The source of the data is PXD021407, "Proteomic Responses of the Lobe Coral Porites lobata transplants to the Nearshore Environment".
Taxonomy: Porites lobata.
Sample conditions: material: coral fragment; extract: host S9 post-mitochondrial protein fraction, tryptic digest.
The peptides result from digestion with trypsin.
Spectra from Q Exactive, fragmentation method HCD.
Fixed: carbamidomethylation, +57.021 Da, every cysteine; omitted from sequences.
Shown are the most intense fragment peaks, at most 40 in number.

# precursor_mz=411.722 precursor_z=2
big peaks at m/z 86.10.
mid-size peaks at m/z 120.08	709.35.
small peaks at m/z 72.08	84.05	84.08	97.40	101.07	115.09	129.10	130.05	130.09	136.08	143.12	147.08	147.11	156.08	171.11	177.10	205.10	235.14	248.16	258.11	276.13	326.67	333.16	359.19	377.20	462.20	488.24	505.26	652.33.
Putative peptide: LGFQETK, 99%
Mods: none; Bond coverage: 6 of 6; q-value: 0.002; Source protein: Arginine kinase (PLOB_00011078, A0ABN8QZ33); Residues: 299-305; Measured neutral mass: 821.429 Da
Peak labels: imm E-H2O 84.05; imm K-NH3 84.08; imm L/I 86.10; imm Q 101.07; imm F 120.08; y1-H2O 129.10; y1-NH3 130.09; a2 143.12; y1 147.11; b2 171.11; int. GF-CO 177.10; int. GF 205.10; y2 248.16; int. QE 258.11; int. FQ 276.13; y5^2 326.67; int. GFQ 333.16; y3-H2O 359.19; y3 377.20; int. GFQE 462.20; y4-NH3 488.24; y4 505.26; y5 652.33; y6 709.35